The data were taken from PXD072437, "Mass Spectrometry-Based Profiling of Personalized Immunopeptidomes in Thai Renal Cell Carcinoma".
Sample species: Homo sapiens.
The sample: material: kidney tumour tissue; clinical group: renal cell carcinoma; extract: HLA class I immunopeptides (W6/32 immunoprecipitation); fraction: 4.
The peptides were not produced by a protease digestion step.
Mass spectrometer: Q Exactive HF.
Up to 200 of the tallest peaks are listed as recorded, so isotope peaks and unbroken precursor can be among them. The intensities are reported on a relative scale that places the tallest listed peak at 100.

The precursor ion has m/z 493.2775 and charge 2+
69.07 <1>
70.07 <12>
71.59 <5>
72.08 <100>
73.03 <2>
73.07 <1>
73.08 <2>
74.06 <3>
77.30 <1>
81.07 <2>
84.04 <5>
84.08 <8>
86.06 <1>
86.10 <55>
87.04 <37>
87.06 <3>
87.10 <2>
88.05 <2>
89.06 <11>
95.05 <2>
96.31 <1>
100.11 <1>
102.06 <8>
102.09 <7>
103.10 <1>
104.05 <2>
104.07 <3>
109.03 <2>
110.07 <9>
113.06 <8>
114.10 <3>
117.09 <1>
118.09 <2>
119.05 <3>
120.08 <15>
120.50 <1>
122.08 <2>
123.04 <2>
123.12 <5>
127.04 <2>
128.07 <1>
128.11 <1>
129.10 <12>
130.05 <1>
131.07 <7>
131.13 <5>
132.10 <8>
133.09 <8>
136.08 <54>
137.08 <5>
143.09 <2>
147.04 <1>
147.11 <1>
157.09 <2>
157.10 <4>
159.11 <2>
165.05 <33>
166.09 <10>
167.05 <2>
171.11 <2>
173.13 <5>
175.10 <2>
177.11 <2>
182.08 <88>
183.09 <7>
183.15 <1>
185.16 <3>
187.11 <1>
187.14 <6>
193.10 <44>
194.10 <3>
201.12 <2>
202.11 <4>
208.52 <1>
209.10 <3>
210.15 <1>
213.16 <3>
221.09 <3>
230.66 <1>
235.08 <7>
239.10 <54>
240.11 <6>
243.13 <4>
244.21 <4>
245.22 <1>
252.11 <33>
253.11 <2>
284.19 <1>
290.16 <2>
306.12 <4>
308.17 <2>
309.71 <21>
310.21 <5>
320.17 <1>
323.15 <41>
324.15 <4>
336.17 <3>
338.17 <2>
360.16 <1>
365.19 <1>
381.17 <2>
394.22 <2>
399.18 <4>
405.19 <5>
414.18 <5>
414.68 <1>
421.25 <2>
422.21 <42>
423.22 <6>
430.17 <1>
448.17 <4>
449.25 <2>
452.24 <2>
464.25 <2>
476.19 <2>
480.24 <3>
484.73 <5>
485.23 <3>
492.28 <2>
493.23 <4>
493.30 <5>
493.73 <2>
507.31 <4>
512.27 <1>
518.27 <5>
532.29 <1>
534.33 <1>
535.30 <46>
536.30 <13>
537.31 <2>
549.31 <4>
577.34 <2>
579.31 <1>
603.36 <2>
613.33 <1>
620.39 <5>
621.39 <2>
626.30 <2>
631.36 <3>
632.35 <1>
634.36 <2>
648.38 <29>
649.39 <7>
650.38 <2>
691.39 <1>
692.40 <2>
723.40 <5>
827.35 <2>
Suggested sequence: NHAVLLVGY, probability 99%
Molecular formula: C46H72N12O12; Mass error: +1.2 ppm; Bonds covered: 7 of 8
Assignments:
y1 182.08
y2 239.10
y3 338.17
b2 252.11
b3 323.15
b4 422.21
b5 535.30
b6 648.38
y2-H2O 221.09
b2-NH3 235.08
b3-NH3 306.12
b4-NH3 405.19
b5-NH3 518.27
b6-NH3 631.36
b8-NH3^2 394.22
a1 87.06
a5 507.31
a6 620.39
VG-CO internal 129.10
VG internal 157.10
AV internal 171.11
VL-CO internal 185.16
HA internal 209.10
VL internal 213.16
AVL internal 284.19
HAV internal 308.17
immonium V 72.08
immonium L/I 86.10
immonium H 110.07
immonium Y 136.08
immonium V iso1 73.08
immonium L/I iso1 87.10
immonium Y iso1 137.08
y1 iso1 183.09
y2 iso1 240.11
b2 iso1 253.11
b3 iso1 324.15
b4 iso1 423.22
b5 iso1 536.30
b5 iso2 537.31
b6 iso1 649.39